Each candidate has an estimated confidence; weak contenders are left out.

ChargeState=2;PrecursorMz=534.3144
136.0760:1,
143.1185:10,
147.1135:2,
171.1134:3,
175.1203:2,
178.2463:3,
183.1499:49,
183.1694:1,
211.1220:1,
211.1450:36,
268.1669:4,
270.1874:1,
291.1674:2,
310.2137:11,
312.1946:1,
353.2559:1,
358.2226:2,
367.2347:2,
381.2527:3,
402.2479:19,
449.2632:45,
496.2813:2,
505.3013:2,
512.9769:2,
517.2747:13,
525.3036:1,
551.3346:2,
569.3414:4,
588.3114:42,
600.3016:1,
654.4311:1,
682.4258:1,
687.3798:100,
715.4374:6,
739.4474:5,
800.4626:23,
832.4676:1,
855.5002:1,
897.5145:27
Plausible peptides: {"GIPIVADGGIR": 0.99}
Measured neutral mass: 1066.614 Da | Order not shown by the fragments: G1-I2, G8-I10
Annotation: 175.1203 y1 | 402.2479 y4 | 517.2747 y5 | 588.3114 y6 | 687.3798 y7 | 800.4626 y8 | 897.5145 y9 | 449.2632 y9 2+ | 171.1134 b2 | 268.1669 b3 | 381.2527 b4 | 143.1185 a2 | 353.2559 a4 | 183.1499 int IP-CO | 211.1450 int IP | 310.2137 int PIV | 496.2813 int PIVAD

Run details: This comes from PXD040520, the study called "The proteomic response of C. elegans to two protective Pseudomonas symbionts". Species of origin: Caenorhabditis elegans. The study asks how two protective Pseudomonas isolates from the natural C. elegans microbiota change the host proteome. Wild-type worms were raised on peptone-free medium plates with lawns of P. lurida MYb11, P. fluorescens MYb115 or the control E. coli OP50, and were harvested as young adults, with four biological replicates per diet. Sample conditions: material: whole body; genotype: wild type; treatment: Pseudomonas lurida MYb11; time: 12 h post L4 (young adult); medium: peptone-free medium plates. The enzyme used for digestion was trypsin. Tandem mass spectra were obtained on Orbitrap Fusion Lumos by means of HCD fragmentation.